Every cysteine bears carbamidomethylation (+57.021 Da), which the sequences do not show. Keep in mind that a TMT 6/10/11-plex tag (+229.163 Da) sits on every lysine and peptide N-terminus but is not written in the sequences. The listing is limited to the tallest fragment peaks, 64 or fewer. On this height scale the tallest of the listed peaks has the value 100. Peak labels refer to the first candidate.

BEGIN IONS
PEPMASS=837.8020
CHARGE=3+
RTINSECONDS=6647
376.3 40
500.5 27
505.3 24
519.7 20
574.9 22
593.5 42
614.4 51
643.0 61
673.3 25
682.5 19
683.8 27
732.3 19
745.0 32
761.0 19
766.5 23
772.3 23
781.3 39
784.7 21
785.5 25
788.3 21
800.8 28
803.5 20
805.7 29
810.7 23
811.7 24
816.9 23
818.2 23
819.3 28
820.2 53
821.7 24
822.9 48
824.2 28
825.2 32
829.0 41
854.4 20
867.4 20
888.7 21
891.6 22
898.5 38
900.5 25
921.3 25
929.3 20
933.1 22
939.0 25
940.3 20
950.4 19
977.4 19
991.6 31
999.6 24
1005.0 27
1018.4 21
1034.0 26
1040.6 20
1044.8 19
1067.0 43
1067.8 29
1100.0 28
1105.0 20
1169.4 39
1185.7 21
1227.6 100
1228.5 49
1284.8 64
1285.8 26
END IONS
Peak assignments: y10^2 at 614.4; b10^2 at 643.0; b11-H2O^2 at 682.5; b5 at 785.5; b13^2 at 820.2; b6 at 898.5; b7 at 999.6; b16^2 at 1005.0; b18^2 at 1105.0; b19^2 at 1169.4; b9 at 1185.7; y10 at 1227.6; y10 13C at 1228.5; b10 at 1284.8; b10 13C at 1285.8
Possible peptides:
1. IVVLMLTGEVPEQQLEEAQR (90%)
Theoretical neutral mass: 2510.3617 Da; Matched intensity: 33%; Bonds covered: 9 of 19; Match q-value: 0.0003; Protein: Collagen alpha-3(VI) chain (COL6A3, P12111); Observed mass: 2510.384 Da; Order taken from the database: I1-M5, G8-E9, P11-Q13, Q14-E16, E17-A18

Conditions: Sample from Homo sapiens. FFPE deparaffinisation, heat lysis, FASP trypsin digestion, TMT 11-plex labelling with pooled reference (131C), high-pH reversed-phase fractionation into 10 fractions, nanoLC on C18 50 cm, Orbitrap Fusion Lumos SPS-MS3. Sample details: material: formalin-fixed paraffin-embedded tumour tissue; clinical group: soft tissue sarcoma; mixed: 10 sarcoma patient samples plus pooled reference; fraction: high-pH fraction 04. Digestion of the proteins employed trypsin. Run on Orbitrap Fusion Lumos, fragmented with CID. The fragment scans are low resolution (about ±0.5 m/z).